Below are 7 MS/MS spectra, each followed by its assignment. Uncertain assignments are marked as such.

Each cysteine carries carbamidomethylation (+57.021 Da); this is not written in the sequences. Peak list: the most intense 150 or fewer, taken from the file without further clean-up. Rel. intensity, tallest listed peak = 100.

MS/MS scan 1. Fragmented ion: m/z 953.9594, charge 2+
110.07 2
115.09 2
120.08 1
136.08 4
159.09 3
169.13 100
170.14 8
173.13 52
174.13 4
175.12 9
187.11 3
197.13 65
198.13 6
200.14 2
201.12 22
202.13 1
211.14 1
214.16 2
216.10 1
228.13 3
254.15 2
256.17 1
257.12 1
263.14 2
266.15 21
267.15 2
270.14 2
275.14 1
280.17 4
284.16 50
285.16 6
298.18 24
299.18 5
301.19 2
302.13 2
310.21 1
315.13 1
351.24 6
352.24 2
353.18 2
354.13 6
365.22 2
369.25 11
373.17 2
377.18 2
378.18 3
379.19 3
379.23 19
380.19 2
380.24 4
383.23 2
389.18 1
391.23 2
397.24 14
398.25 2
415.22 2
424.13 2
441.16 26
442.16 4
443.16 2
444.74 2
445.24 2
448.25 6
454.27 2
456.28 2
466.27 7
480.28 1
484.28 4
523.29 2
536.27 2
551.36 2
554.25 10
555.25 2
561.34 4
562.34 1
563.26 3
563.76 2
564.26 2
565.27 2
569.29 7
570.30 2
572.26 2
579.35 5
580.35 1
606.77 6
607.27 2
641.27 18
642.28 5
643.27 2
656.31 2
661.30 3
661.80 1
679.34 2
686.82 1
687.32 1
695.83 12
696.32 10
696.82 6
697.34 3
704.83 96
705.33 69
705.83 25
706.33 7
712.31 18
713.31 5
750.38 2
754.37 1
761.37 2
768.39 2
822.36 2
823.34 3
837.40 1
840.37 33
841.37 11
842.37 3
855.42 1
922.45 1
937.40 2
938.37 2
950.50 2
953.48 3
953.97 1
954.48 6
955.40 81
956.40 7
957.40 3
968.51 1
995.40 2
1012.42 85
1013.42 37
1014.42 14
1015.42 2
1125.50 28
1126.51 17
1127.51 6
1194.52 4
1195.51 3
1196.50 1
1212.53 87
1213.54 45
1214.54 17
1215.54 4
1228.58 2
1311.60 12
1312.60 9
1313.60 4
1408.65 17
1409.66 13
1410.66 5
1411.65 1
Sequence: no reliable match

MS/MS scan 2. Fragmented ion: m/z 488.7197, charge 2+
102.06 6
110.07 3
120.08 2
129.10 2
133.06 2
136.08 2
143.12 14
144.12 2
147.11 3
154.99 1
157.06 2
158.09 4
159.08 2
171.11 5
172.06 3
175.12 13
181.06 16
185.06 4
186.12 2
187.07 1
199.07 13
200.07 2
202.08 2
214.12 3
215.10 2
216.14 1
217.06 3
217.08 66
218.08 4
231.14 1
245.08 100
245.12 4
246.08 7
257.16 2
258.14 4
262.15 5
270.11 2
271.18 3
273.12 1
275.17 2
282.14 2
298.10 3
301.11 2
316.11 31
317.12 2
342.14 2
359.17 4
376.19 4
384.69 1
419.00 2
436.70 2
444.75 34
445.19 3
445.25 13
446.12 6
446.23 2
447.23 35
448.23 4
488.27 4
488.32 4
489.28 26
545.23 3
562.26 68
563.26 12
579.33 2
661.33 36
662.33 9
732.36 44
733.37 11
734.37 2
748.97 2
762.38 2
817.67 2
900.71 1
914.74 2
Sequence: Y[Phospho]AVGKDSR isolated at M+1
Confidence: highly likely, 95%
Other candidates: -
Ions assigned: y1 (175.12), y2 (262.15), y5 (562.26), y6 (661.33), y7 (732.36), y1-H2O (157.06), y1-NH3 (158.09), y2-NH3 (245.08), y3-H2O (359.17), y5-NH3 (545.23), y5 isotope (563.26), y6 isotope (662.33), y7 isotope (733.37)

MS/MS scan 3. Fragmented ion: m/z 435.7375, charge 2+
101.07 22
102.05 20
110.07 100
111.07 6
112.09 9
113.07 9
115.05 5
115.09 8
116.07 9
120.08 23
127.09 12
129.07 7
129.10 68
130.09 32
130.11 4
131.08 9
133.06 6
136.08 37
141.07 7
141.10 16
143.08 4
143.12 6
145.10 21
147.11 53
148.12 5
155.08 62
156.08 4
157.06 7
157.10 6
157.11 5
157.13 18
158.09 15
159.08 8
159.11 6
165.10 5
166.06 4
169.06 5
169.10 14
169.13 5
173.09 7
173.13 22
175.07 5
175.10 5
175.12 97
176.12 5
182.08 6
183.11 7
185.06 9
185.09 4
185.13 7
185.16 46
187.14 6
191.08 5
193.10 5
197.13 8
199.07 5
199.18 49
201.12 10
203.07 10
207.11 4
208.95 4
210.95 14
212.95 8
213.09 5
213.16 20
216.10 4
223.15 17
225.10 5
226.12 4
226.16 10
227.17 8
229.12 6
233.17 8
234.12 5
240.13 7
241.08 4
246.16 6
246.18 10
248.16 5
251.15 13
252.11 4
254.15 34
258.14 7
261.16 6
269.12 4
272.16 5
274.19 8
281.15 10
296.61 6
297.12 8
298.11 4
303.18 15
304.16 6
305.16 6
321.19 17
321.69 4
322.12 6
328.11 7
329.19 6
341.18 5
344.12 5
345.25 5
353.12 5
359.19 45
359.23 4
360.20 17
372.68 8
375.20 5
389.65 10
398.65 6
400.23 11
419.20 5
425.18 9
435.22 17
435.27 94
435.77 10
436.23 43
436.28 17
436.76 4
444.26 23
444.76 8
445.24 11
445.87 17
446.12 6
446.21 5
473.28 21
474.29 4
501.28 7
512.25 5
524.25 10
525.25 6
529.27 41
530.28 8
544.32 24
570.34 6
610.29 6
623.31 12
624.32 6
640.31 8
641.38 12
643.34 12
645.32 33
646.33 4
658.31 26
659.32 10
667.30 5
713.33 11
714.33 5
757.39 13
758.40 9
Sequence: no confident match

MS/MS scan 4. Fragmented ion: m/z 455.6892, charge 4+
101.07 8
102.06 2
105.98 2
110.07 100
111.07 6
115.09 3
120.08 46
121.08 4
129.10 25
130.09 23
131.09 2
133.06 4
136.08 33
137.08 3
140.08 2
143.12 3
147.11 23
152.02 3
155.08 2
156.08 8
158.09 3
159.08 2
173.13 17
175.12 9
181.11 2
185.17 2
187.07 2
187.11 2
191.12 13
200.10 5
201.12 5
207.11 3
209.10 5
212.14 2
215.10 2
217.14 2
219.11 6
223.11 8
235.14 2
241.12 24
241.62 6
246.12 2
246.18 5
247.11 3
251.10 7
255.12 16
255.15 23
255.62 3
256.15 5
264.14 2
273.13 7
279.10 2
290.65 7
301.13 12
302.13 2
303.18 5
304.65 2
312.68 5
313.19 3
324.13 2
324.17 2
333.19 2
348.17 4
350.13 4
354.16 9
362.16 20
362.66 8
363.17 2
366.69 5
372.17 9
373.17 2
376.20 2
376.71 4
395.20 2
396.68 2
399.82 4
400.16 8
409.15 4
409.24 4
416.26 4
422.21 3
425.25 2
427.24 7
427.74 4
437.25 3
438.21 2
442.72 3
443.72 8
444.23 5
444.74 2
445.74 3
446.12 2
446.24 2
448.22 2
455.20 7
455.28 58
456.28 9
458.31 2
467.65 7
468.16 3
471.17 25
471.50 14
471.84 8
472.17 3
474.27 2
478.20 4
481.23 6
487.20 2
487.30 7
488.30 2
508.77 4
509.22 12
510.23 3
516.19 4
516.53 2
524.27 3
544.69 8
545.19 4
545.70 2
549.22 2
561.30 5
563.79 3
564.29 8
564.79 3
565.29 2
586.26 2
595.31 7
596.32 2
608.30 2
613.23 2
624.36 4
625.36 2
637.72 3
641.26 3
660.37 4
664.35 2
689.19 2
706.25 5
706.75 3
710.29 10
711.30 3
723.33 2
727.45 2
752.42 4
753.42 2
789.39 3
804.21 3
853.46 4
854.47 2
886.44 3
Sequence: unknown

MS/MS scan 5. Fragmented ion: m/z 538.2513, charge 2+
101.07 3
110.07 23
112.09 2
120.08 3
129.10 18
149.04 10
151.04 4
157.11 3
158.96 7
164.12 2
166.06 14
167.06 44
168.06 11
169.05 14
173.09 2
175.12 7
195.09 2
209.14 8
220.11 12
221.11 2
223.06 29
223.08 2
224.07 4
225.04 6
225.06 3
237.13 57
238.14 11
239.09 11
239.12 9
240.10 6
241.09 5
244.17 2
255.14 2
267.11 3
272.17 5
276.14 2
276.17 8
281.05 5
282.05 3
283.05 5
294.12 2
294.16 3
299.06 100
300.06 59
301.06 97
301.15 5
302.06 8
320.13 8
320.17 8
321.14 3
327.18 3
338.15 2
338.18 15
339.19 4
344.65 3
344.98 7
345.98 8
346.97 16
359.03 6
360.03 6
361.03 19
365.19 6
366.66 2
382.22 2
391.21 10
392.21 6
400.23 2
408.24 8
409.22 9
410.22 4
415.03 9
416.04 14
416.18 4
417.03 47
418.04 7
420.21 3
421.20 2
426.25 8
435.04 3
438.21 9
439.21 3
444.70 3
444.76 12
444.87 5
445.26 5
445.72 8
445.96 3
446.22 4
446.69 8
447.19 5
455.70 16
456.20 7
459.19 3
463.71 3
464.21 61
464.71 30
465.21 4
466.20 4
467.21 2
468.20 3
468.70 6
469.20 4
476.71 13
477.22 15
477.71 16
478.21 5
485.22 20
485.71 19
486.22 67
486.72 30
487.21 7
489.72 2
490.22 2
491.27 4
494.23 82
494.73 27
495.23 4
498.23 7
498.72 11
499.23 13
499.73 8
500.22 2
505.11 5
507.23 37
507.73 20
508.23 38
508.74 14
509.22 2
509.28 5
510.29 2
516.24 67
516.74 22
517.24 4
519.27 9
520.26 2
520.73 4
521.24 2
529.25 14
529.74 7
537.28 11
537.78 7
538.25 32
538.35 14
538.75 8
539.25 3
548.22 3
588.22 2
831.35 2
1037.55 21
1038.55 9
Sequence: unidentified

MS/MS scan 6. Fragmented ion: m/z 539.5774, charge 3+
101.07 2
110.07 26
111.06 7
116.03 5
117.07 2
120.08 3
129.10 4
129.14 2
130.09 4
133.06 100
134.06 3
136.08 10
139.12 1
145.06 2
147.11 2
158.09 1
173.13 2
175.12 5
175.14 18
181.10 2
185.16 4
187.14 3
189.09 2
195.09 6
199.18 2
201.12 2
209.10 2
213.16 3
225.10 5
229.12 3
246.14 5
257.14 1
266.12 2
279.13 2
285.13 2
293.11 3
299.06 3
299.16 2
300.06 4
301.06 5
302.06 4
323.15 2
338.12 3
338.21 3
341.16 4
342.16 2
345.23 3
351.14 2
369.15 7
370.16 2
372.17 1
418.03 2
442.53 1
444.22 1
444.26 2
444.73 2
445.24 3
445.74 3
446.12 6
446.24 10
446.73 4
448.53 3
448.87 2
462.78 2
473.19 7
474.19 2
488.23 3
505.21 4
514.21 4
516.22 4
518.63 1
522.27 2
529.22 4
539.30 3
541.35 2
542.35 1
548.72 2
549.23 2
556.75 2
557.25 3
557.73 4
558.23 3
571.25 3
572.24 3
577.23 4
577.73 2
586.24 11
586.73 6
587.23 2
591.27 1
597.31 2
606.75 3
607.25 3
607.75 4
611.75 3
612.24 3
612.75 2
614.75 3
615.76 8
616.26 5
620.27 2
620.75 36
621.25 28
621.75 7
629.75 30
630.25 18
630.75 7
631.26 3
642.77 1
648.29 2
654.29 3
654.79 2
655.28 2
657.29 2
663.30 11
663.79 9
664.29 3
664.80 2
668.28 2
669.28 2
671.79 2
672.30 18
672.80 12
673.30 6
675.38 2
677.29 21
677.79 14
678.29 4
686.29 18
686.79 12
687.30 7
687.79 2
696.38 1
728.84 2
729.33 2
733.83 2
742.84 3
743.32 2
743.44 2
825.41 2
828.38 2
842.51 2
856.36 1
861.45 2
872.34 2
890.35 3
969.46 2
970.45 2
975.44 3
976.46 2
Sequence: none found

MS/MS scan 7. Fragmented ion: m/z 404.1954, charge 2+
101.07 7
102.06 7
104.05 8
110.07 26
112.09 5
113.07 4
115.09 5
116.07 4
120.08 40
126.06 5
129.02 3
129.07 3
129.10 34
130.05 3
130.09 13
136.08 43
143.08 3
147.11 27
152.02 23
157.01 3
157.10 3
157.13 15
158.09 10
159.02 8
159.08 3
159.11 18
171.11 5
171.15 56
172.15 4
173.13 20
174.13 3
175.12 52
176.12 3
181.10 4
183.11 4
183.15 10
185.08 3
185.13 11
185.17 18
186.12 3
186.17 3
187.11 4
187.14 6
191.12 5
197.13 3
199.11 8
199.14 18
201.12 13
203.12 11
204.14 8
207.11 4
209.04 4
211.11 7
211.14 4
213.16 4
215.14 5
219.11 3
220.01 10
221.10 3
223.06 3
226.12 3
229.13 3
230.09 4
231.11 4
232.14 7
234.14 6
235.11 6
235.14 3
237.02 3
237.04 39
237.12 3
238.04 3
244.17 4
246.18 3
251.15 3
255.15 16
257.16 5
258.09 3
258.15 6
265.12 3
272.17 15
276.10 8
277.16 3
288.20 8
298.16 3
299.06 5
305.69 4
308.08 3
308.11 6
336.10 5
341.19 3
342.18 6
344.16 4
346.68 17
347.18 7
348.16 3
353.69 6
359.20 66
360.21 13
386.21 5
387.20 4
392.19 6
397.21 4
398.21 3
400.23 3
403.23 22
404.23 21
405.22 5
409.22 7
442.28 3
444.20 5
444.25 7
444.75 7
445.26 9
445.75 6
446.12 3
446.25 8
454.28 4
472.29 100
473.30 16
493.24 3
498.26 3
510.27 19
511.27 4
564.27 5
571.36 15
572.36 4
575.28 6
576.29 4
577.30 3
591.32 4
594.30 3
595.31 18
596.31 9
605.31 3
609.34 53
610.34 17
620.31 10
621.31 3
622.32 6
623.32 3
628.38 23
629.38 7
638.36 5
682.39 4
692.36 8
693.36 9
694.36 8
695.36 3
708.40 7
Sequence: VHVS[Phospho]TGK
Confidence: more likely than not, 75%
Other candidates: VHVST[Phospho]GK - less likely, 25%
Ions assigned (first sequence): y1 (147.11), y4 (472.29), y5 (571.36), b2 (237.04), y1-H2O (129.10), y3-NH3 (288.20), immonium H (110.07), y5 isotope (572.36)

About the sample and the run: The sample analysed here came from Oryza sativa. The study asks how the rice NAC transcription factor ONAC023 is moved into the nucleus under drought and heat stress. Anti-FLAG immunoprecipitation followed by mass spectrometry was done on seedlings of a line overexpressing FLAG-tagged ONAC023 and on wild-type seedlings, after drought or heat stress, in two repeats, to find interacting proteins. Which instrument? LTQ Orbitrap Velos. Fragments were measured at unit resolution, so match them within 0.5 m/z.